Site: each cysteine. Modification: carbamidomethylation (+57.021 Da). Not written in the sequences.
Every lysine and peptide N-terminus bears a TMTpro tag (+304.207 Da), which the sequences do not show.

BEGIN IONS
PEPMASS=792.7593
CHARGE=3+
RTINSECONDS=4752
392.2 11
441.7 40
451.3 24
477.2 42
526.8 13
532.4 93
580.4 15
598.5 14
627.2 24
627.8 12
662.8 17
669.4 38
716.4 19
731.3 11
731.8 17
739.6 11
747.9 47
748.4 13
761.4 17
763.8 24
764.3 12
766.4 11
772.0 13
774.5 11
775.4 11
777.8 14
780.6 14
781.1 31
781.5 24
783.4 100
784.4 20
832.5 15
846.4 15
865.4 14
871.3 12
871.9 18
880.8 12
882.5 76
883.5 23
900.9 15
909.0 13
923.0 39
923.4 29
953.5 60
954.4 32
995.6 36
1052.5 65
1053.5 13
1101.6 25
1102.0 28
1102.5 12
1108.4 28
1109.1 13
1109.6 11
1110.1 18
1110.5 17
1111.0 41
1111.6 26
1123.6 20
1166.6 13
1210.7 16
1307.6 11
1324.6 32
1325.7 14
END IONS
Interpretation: DAYEVAVNSQLVNHPFLR (confident, 99%)
Modified residues: only the fixed ones
Calculated monoisotopic mass: 2375.2558 Da
Error: +0.1 ppm
Share of listed intensity explained: 52%
Bond coverage: 8 of 17
Protein match: Uncharacterized protein (KY5_4213, A0A291QBZ8)
Measured neutral mass: 2375.256 Da
Marked peaks: 783.4 = y6 or b4; 532.4 = y4; 882.5 = y7 or b5; 1052.5 = b7; 953.5 = b6; 747.9 = y13++ or b11++; 477.2 = b6++; 923.0 = b14++; 669.4 = y5; 995.6 = y8; 954.4 = b6 M+1; 1324.6 = y11; 1101.6 = b17++; 627.2 = b9++; 1123.6 = y9; 662.8 = y11++; 1210.7 = y10; 1325.7 = y11 M+1; 1166.6 = b8; 1053.5 = b7 M+1; 766.4 = y6-NH3 or b4-NH3

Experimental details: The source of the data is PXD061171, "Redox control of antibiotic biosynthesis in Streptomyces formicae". The biological material was derived from Streptomyces formicae. Recorded for this sample: material: whole-cell biomass; medium: SFM agar; time: 5 days growth. For digestion, trypsin was used. Mass spectrometer Orbitrap Eclipse, fragmentation CID. Expect fragment mass errors of up to 0.5 m/z.